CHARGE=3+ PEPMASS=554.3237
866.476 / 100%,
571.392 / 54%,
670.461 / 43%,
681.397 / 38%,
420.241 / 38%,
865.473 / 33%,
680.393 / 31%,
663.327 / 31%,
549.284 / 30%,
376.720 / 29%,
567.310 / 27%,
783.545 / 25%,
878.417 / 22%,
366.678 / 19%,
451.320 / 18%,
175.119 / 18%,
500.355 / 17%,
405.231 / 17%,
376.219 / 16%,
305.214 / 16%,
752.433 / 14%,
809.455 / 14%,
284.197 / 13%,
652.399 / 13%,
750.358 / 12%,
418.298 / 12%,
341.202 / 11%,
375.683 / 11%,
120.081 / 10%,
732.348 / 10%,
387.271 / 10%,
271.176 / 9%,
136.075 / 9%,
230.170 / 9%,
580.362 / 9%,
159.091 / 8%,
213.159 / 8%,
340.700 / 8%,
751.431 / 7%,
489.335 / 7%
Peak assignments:
y1 175.12
y3 387.27
y4 500.36
y5 571.39
y6 670.46
y7 783.55
b1 420.24
b2 549.28
b3 663.33
b4 750.36
b5 878.42
y2-NH3 271.18
b4-H2O 732.35
LVA internal 284.20
intact tag 305.21
Sequence: [TMTpro]-DENSQLVAIVLR - 0.99
Modifications: a TMTpro tag on the N-terminus; Elemental formula: C66[13C]7H126N18[15N]2O23; Monoisotopic mass: 1659.9480 Da; Share of listed intensity explained: 42%; Cleavages seen: 10 of 11; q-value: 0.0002; Protein match: DDB1- and CUL4-associated factor 1 (DCAF1, Q9Y4B6); Protein positions: 166-177; Organism: Homo sapiens; Order taken from the database: V10-L11

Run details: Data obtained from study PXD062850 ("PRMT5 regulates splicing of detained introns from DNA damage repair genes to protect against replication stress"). The sample originates from Homo sapiens. Sample conditions: material: Merkel cell carcinoma cells. Peptides were produced with trypsin as the protease. Instrument = Orbitrap Eclipse; fragmentation = HCD.